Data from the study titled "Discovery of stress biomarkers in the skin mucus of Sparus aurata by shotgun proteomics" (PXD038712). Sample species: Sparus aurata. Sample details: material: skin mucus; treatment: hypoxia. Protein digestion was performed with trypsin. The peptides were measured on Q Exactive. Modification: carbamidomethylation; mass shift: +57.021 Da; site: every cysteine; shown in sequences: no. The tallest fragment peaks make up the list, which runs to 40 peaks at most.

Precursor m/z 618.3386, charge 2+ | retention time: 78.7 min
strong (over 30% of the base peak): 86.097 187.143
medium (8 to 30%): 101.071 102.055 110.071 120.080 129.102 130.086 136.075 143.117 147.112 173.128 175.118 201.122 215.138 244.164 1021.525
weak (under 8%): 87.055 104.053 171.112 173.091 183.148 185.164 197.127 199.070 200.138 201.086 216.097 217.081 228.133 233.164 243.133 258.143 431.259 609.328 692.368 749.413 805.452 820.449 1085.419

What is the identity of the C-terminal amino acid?
Lysine, K.

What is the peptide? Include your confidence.
TLSEINFGQVK
Reliability: highly likely

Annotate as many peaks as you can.
86.097 L/I immonium; 87.055 N immonium; 101.071 Q immonium; 102.055 E immonium; 120.080 F immonium; 129.102 y1-H2O+; 130.086 y1-NH3+; 147.112 y1+; 173.128 int. LS-CO; 187.143 a2+; 197.127 b2-H2O+; 199.070 int. SE-H2O; 200.138 int. IN-CO; 201.122 int. LS; 215.138 b2+; 217.081 int. SE; 228.133 int. IN; 243.133 int. EI; 431.259 y4+; 609.328 precursor-H2O++; 692.368 y6+; 805.452 y7+; 1021.525 y9+

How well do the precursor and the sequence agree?
m/z (calc) = 618.3352; error = +5.6 ppm.

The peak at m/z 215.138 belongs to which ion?
m/z 215.138: b2+, the first 2 residues (TL), charge 1+.

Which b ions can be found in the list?
b2.